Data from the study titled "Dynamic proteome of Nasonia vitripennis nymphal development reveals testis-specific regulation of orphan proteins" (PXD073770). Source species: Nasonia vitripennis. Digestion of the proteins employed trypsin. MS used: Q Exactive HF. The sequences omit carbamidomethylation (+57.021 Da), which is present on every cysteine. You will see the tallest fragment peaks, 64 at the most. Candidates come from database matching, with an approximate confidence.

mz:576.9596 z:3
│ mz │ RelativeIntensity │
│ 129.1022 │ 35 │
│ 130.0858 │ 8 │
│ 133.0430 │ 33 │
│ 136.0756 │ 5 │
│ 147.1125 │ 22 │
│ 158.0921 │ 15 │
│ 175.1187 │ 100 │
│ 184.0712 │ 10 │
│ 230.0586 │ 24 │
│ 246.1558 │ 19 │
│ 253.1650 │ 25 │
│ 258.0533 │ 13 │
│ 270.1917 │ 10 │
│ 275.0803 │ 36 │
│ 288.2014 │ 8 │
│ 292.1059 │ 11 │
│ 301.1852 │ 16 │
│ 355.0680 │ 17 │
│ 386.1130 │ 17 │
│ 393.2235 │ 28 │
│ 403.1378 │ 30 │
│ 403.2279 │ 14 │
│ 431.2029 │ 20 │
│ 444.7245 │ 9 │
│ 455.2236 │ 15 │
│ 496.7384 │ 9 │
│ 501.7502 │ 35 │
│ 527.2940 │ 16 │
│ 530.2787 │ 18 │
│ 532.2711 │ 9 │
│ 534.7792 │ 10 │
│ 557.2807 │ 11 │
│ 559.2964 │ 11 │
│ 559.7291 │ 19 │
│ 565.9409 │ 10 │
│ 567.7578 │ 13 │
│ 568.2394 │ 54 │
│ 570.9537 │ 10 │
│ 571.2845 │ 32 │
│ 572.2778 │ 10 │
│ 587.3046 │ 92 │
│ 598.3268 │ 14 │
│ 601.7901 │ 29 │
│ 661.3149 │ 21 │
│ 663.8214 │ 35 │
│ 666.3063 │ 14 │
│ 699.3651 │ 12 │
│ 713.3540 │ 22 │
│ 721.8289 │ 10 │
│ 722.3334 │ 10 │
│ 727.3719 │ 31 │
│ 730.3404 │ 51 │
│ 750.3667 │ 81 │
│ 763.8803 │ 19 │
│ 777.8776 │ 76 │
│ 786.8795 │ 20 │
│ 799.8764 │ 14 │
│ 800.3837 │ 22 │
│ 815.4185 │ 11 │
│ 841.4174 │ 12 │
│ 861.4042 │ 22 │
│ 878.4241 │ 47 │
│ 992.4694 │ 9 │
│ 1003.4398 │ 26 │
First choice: LRQEAENAREEVER
P(correct): 99%
Modified residues: none
Calculated monoisotopic mass: 1727.8551 Da
Precursor error: +1.1 ppm
Bond coverage: 11 of 13
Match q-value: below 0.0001
From protein: Trichohyalin (100123358, A0A7M7IVG6)
Location: 1251-1264
Neutral mass: 1727.857 Da
Residues whose order the peaks leave open: L1-R2, A8-R9
Peak assignments: y_1-NH3 (158.0921), y_1 (175.1187), b_2-NH3 (253.1650), b_2 (270.1917), y_3 (403.2279), y_7^2+ (444.7245), y_8^2+ (501.7502), b_4 (527.2940), y_4 (532.2711), b_9^2+ (534.7792), precursor-H2O^3+ (570.9537), precursor-NH3^3+ (571.2845), b_5 (598.3268), y_10^2+ (601.7901), y_5 (661.3149), b_11^2+ (663.8214), y_11^2+ (666.3063), b_12^2+ (713.3540), y_12-NH3^2+ (721.8289), y_12-NH3^2+ isotope (722.3334), b_6 (727.3719), y_12^2+ (730.3404), b_13^2+ (777.8776), y_13-NH3^2+ (799.8764), y_6-NH3 (800.3837), b_7 (841.4174)
Probable second peptide in the scan: CNQYGHFAR, 2+, precursor 576.75. Ions: y_2 (246.1558), b_2 (275.0803), y_3 (393.2235), b_3 (403.1378), y_4 (530.2787), y_5 (587.3046), y_6 (750.3667), y_7 (878.4241), y_8 (992.4694)